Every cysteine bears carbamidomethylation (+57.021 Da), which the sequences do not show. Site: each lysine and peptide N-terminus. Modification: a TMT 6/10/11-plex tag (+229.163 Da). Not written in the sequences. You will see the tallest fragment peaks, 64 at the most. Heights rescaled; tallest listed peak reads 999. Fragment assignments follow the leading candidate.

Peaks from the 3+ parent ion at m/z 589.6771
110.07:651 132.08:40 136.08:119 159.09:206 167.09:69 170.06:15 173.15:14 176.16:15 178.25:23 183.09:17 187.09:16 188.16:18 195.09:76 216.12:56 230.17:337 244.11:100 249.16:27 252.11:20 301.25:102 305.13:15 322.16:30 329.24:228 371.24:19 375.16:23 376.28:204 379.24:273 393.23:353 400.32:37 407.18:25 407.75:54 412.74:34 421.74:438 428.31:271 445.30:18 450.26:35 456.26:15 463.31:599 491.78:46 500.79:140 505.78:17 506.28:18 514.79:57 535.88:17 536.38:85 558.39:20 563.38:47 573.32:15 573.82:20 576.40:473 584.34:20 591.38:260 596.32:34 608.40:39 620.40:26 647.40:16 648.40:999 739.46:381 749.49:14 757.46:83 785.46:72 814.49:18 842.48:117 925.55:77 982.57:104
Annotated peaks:
m/z 376.28: y1 +K
m/z 463.31: y2 +S
m/z 576.40: y3 +L
m/z 739.46: y4 +Y
m/z 925.55: y5 +W
m/z 982.57: y6 +G
m/z 491.78: y6(2+)
m/z 329.24: b1 +V
m/z 428.31: b2 +V
m/z 591.38: b3 +Y
m/z 648.40: b4 +G
m/z 785.46: b5 +H
m/z 393.23: b5(2+)
m/z 842.48: b6 +G
m/z 421.74: b6(2+)
m/z 514.79: b7(2+) +W
m/z 596.32: b8(2+) +Y
m/z 445.30: y2-18
m/z 558.39: y3-18
m/z 412.74: b6-18(2+)
m/z 505.78: b7-18(2+)
m/z 301.25: a1
m/z 400.32: a2
m/z 563.38: a3
m/z 620.40: a4
m/z 757.46: a5
m/z 814.49: a6
m/z 167.09: int GH-28
m/z 195.09: int GH
m/z 216.12: int GW-28
m/z 244.11: int GW
m/z 252.11: int GHG
m/z 407.18: int GWY
m/z 110.07: immonium H
m/z 136.08: immonium Y
m/z 159.09: immonium W
m/z 230.17: whole tag
m/z 506.28: b7-18(2+) isotope
Suggested sequence: VVYGHGWYLSK - 99%
Modifications: only the fixed ones
Molecular formula: C80[13C]8H129N17[15N]2O19
Monoisotopic mass: 1765.9921 Da
Matched intensity: 87%
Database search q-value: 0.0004
From protein: Methionine--tRNA ligase (metG, B8FY31)
Neutral mass: 1766.009 Da
Order taken from the database: none

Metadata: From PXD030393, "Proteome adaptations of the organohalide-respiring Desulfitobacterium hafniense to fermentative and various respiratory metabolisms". Organism of origin: Desulfitobacterium hafniense DCB-2. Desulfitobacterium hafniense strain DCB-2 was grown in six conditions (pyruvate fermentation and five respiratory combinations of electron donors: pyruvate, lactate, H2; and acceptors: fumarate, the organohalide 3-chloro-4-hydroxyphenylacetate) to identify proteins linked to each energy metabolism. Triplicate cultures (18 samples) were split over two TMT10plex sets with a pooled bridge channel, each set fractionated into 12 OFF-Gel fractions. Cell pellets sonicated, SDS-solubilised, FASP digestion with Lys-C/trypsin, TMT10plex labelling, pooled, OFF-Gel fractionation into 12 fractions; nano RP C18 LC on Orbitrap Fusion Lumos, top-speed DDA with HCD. Recorded for this sample: strain: DCB-2; material: cells; extract: OFF-Gel peptide fraction; fraction: 12. The enzyme used for digestion was trypsin. Peptides were fragmented with HCD and the spectra were recorded on Orbitrap Fusion Lumos.